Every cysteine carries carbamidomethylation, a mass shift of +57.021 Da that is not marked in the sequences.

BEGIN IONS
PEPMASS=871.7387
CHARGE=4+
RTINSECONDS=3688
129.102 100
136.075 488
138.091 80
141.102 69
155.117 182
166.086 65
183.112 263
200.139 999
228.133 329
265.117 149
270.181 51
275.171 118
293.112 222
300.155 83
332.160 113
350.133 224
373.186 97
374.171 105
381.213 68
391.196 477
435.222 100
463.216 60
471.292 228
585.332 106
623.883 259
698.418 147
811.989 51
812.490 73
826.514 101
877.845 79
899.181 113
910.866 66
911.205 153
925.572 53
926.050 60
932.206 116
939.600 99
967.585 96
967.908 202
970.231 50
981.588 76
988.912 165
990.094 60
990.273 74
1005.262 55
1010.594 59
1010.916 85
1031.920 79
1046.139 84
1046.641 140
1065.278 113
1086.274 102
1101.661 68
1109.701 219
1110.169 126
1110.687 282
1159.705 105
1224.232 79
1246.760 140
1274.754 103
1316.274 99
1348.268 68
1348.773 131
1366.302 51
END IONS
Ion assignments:
| m/z | ion |
|---|---|
| 275.171 | y3 |
| 138.091 | y3++ |
| 471.292 | y5 |
| 585.332 | y6 |
| 698.418 | y7 |
| 826.514 | y8 |
| 939.600 | y9 |
| 1109.701 | y11 |
| 1246.760 | y12 |
| 623.883 | y12++ |
| 811.989 | y15++ |
| 925.572 | y17++ |
| 1046.139 | y19++ |
| 1110.169 | y20++ |
| 1159.705 | y21++ |
| 1224.232 | y22++ |
| 1274.754 | y23++ |
| 1348.268 | y24++ |
| 899.181 | y24+++ |
| 932.206 | y25+++ |
| 988.912 | y27+++ |
| 1031.920 | y28+++ |
| 1086.274 | y29+++ |
| 228.133 | b2 |
| 391.196 | b3 |
| 129.102 | y1-H2O |
| 1101.661 | y20-NH3++ |
| 1316.274 | y24-CH4SO++ |
| 373.186 | b3-H2O |
| 374.171 | b3-NH3 |
| 200.139 | a2 |
| 265.117 | internal YE-CO |
| 270.181 | internal GLV |
| 293.112 | internal YE |
| 300.155 | internal EGL |
| 350.133 | internal YEG |
| 463.216 | internal LYEG |
| 136.075 | imm(Y) |
| 812.490 | y15++ M+1 |
| 1046.641 | y19++ M+1 |
| 1348.773 | y24++ M+1 |
Likeliest peptide: NLYEGLVM(ox)TEVQIQKVFTKHGLLKLNPVGAK
ID confidence: 99%
Could also be: none close
Formula: C159H263N41O44S | Calculated monoisotopic mass: 3482.9323 Da | Error: -1.9 ppm | Share of listed intensity explained: 73% | Bonds covered: 20 of 30 | Neutral mass: 3482.926 Da | Order taken from the database: N1-L2, G5-L6, I13-Q14, K15-V16, F17-K19, G21-L22, P27-V28, G29-K31

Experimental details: Sampled organism(s): Homo sapiens. The enzyme used for digestion was trypsin. The spectra were recorded with HCD fragmentation.